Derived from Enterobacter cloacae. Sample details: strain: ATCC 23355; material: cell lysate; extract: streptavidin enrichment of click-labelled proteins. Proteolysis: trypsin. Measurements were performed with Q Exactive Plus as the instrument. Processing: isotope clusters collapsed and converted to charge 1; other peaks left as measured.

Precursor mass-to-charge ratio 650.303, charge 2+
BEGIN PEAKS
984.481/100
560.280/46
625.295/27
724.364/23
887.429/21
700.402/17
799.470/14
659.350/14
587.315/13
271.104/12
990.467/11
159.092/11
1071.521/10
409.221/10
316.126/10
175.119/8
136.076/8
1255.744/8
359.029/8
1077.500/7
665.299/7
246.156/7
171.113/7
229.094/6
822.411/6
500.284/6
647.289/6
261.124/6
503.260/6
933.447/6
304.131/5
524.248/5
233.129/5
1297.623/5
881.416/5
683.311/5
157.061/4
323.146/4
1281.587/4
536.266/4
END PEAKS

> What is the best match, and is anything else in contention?
GGNSPYVTDAYR
Estimated confidence: 99%

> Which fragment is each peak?
immonium Y (136.076), y1 (175.119), b3 (229.094), internal-PY-CO (233.129), internal-PY (261.124), b4 (316.126), y3 (409.221), y4 (524.248), y9^2+ (536.266), y5 (625.295), y6 (724.364), y7 (887.429), y8 (984.481), y9 (1071.521)

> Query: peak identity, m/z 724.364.
At m/z 724.364 the ion is y6, which denotes the last 6 residues (VTDAYR), charge 1+.